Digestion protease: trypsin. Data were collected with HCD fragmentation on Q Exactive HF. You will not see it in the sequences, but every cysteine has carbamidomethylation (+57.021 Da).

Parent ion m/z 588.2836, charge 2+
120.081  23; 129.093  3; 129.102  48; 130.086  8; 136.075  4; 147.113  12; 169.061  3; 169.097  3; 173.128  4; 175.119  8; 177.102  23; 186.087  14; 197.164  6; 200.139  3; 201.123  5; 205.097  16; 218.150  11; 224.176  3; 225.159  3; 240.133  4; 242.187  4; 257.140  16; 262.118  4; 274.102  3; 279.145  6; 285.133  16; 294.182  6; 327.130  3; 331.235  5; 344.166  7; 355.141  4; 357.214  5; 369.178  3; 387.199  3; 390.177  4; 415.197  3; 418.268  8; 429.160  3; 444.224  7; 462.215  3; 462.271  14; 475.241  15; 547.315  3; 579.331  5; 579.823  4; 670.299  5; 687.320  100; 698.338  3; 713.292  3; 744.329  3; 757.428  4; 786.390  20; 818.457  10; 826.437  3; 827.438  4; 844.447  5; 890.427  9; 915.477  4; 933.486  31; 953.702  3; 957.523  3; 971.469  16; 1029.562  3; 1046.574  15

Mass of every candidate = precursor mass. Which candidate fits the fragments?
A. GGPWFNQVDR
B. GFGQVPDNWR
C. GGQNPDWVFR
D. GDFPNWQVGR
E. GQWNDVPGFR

Best fit: B
Count of matched b and y ions: 1 for A, 9 for B, 1 for C, 1 for D and 2 for E.

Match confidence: 0.99
Peak identities: imm F (120.081); y1 (175.119); a2 (177.102); b2 (205.097); b3 (262.118); int(PDN) (327.130); y5(2+) (344.166); b4 (390.177); y3 (475.241); y5-17 (670.299); y5 (687.320); y6 (786.390); y8 (971.469)